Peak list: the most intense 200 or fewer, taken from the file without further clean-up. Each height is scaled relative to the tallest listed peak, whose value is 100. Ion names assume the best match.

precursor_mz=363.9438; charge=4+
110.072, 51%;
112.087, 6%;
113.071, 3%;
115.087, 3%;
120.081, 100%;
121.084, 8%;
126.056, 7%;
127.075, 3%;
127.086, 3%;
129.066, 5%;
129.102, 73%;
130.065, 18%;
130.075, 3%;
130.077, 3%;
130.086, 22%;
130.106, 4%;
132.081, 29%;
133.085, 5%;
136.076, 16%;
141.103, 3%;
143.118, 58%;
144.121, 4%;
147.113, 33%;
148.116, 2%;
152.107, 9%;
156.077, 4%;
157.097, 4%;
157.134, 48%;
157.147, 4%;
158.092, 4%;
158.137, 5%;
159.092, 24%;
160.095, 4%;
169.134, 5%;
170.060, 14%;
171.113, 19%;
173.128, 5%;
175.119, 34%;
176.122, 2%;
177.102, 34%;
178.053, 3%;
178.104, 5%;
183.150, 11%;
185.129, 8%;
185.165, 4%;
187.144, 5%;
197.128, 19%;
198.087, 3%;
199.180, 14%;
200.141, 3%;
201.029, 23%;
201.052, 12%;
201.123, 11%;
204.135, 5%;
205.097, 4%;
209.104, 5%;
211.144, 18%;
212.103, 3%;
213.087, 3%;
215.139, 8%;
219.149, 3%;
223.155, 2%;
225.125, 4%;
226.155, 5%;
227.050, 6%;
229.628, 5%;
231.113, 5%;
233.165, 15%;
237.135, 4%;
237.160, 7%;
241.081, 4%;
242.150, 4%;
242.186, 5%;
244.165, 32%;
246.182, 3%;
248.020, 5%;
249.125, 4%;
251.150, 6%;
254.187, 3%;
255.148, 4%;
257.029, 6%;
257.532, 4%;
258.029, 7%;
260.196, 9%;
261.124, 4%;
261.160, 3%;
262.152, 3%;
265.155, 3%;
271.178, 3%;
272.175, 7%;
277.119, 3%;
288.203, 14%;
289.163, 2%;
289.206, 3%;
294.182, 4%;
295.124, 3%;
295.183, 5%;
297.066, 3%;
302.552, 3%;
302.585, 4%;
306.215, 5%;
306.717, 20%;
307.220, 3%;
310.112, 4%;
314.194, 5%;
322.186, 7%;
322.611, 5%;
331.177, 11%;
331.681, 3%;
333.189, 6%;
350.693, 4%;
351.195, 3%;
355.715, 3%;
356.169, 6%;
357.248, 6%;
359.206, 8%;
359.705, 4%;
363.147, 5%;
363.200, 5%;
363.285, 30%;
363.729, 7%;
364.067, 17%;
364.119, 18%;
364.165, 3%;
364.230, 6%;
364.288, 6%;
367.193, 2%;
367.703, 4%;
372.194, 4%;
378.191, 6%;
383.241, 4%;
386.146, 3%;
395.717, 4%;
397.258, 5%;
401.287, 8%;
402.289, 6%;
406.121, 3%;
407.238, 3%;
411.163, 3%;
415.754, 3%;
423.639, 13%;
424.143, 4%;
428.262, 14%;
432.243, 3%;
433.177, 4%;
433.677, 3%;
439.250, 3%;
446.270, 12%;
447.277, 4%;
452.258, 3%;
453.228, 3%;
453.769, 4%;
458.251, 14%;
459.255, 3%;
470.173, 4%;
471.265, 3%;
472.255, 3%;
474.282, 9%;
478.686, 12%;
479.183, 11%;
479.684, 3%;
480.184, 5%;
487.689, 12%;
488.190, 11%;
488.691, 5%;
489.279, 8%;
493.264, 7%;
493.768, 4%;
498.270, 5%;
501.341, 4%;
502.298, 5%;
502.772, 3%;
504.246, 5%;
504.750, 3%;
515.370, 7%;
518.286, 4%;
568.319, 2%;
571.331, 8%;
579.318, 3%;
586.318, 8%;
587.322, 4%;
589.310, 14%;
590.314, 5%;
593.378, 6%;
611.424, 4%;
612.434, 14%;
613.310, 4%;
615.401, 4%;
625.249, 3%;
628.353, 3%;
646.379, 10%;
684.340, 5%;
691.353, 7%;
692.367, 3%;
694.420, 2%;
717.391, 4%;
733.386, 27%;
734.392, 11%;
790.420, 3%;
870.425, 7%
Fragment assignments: y1 147.113 | y2 246.182 | y3 383.241 | y4 498.270 | y5 684.340 | y6 870.425 | y7++ 504.246 | y9++ 613.310 | b4 446.270 | y1-H2O 129.102 | y1-NH3 130.086 | b2-NH3 211.144 | b4-H2O 428.262 | int FAH 356.169 | int WWD 488.190 | int HWWD 625.249 | imm H 110.072 | imm F 120.081 | imm W 159.092 | imm F isotope 121.084 | y1 isotope 148.116 | imm W isotope 160.095 | b4 isotope 447.277 | y7++ isotope 504.750
Candidate sequences: {"KVFAHWWDHVK": "99%"}
Theoretical neutral mass: 1451.7462 Da | Precursor mass error: -0.1 ppm | Share of listed intensity explained: 25% | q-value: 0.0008 | Order taken from the database: K1-V2, F3-A4

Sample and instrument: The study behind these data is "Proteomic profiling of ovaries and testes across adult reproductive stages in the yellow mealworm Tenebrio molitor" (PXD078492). The sample was obtained from Tenebrio molitor. Conditions of this sample: material: ovary; time: 1 days post-eclosion. Proteolysis was carried out with trypsin. Fragment spectra were generated by HCD and measured on Q Exactive HF.